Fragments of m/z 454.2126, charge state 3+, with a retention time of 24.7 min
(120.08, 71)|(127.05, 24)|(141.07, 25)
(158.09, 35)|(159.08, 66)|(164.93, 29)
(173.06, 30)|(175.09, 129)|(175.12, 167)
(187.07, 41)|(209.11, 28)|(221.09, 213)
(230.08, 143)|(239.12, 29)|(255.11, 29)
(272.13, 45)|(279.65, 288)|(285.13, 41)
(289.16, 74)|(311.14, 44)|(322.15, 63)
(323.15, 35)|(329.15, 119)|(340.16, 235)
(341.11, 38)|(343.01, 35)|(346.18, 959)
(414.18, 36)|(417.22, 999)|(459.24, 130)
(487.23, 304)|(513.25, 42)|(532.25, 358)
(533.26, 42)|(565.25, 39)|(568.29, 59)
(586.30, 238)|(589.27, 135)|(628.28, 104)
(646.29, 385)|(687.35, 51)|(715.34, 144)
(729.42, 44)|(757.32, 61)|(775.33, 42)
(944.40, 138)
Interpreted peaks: 175.12 [y1], 289.16 [y2], 346.18 [y3], 417.22 [y4], 209.11 [y4^2], 532.25 [y5], 589.27 [y6], 646.29 [y7], 775.33 [y8], 340.16 [b3], 487.23 [b4], 586.30 [b5], 715.34 [b6], 944.40 [b9], 158.09 [y1-17], 272.13 [y2-17], 329.15 [y3-17], 628.28 [y7-18], 757.32 [y8-18], 322.15 [b3-18], 568.29 [b5-18], 459.24 [a4], 687.35 [a6], 159.08 [internal EG-28], 173.06 [internal GD], 187.07 [internal EG], 230.08 [internal GGD], 239.12 [internal TH], 285.13 [internal HF], 513.25 [internal HFVE], 120.08 [imm(F)]
Putative peptide: TTHFVEGGDAGNR (confident)
PTMs: none
Theoretical neutral mass: 1359.6167 Da
Error: -0.6 ppm
Share of listed intensity explained: 84%
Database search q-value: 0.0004
Protein match: Large ribosomal subunit protein uL30 (Rpl7, P14148)
Protein's organism: Mus musculus
Precursor neutral mass: 1359.616 Da
Order not fixed by the main ion series: T1-H3

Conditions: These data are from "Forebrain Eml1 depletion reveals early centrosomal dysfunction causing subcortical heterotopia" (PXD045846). The sample was prepared from Mus musculus. Protease: trypsin. Instrument used: Q Exactive. Fragmentation used: HCD.